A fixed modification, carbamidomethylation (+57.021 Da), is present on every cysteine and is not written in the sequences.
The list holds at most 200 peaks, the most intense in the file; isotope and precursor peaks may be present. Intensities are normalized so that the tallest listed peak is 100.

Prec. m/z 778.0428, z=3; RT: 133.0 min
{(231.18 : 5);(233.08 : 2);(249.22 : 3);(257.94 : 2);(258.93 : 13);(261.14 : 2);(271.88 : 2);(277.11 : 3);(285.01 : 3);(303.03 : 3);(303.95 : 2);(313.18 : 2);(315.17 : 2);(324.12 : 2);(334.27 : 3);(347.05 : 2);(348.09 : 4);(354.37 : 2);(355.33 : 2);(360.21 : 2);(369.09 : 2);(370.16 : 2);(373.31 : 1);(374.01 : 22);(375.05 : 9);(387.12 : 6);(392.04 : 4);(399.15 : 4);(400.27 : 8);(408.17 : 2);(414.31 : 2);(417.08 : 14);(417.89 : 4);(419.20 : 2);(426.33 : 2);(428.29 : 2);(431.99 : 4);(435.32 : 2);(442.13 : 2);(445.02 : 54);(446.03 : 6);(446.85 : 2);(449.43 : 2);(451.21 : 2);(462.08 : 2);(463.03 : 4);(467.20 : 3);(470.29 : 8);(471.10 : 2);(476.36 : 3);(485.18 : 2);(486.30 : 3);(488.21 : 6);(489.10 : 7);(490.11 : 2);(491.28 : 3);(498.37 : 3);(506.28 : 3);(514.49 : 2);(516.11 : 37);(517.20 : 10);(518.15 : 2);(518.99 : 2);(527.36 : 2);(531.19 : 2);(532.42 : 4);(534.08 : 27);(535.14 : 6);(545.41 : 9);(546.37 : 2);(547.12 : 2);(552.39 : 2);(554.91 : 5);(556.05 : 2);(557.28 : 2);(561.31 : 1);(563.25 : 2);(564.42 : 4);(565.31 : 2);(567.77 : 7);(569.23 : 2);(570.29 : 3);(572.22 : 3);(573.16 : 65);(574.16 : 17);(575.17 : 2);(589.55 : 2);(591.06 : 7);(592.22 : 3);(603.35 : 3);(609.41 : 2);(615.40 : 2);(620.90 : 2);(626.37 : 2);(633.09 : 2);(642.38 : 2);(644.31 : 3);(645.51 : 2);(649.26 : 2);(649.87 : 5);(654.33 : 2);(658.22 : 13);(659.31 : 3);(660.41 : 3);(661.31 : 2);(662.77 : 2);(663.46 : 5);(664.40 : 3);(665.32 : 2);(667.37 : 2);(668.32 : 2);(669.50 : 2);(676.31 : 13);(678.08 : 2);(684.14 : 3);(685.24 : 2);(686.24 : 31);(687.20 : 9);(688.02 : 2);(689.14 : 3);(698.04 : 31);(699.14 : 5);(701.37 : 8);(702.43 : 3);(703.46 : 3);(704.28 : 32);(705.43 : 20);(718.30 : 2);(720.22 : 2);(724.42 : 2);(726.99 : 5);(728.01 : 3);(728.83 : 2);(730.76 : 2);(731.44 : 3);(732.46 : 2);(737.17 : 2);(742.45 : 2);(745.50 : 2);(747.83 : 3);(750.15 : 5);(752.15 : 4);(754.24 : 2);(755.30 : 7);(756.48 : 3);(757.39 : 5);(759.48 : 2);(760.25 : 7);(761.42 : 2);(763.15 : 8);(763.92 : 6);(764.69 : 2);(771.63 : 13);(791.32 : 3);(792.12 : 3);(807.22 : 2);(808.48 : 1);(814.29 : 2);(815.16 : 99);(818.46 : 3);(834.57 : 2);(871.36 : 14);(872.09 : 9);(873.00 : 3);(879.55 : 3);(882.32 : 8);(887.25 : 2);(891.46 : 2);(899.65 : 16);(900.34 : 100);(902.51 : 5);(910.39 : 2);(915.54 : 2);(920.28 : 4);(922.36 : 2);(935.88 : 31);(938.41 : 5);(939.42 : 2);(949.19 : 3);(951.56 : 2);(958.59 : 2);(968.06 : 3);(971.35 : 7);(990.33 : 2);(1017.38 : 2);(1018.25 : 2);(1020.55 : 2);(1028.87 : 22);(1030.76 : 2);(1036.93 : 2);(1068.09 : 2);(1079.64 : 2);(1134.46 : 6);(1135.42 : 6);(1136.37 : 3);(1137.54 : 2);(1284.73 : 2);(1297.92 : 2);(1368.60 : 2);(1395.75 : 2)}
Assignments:
564.42: y4
663.46: y5 +V
698.04: y11²⁺
771.63: y12²⁺ +F
815.16: y13²⁺ +S
871.36: y14²⁺ +I
900.34: y15²⁺ +G
935.88: y16²⁺ +A
1028.87: y18²⁺ +DA
277.11: b2 +EF
534.08: b5 +DAA
704.28: b7 +GI
791.32: b8 +S
938.41: b9 +F
374.01: b3-H2O
516.11: b5-H2O
573.16: b6-H2O
676.31: a7
686.24: y18³⁺ or b7-H2O
517.20: b5-H2O 13C
535.14: b5 13C
574.16: b6-H2O 13C
939.42: b9 13C
Rank 1: EFDAAGISFPYPQMDVNFKR
Confidence: almost certain, 99%
Lower-ranked matches: none close
Formula: C107H154N26O31S
Calculated mass: 2331.0994 Da
Bonds covered: 9 of 19
Source protein: Small-conductance mechanosensitive channel (mscS, P0C0S2)
Protein's organism: Escherichia coli
Neutral mass: 2331.107 Da
Order not shown by the fragments: E1-F2, D3-A4, P10-D15, N17-R20

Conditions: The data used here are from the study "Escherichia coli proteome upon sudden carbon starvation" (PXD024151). The sample analysed here came from Escherichia coli. Conditions of this sample: material: cells. Proteins were digested with trypsin. Instrument = LTQ Orbitrap Elite; fragmentation = CID. Fragment m/z values are accurate only to about 0.5.